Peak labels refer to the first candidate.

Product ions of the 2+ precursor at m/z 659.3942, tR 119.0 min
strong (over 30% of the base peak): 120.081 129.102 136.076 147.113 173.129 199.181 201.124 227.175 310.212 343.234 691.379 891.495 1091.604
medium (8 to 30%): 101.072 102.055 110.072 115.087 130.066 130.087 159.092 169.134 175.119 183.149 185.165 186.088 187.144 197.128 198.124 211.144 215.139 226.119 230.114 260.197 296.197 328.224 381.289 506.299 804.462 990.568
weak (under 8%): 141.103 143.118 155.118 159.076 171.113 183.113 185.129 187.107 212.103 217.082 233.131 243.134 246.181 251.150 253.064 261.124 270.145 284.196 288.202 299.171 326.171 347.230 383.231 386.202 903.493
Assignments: 101.072 immonium Q, 129.102 y1-H2O, 130.087 y1-NH3, 136.076 immonium Y, 143.118 int. LG-CO, 147.113 y1, 169.134 int. PV-CO, 171.113 int. LG, 173.129 int. TV-CO, 183.113 int. TV-H2O, 186.088 int. GQ, 187.107 int. VS, 187.144 int. LT-CO, 197.128 int. PV, 199.181 a2, 201.124 int. TV, 215.139 int. LT, 227.175 b2, 233.131 int. YP-CO, 246.181 y2, 261.124 int. YP, 299.171 int. LGQ, 310.212 b3-H2O, 328.224 b3, 343.234 y3, 386.202 int. SLGQ, 506.299 y4, 691.379 y6, 804.462 y7, 891.495 y8, 990.568 y9, 1091.604 y10
Best match: ILTVSLGQYPVK
Probability correct: 99%
Molecular formula: C62H104N14O17 | Monoisotopic mass: 1316.7704 Da | Error: +2.6 ppm | Explained intensity: 72% | Cleavages seen: 9 of 11 | Protein: TransThyretin-Related family domain (CELE_K04F1.9, Q9TXL3) | Organism: Caenorhabditis elegans

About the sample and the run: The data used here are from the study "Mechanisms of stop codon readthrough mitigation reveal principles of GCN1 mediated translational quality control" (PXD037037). The study covers Caenorhabditis elegans and Homo sapiens. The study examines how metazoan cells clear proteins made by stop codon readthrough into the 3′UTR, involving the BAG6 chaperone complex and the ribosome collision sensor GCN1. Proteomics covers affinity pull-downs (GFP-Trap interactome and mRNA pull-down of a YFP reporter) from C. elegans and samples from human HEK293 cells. Digested with trypsin. Which instrument and fragmentation? Q Exactive HF and HCD.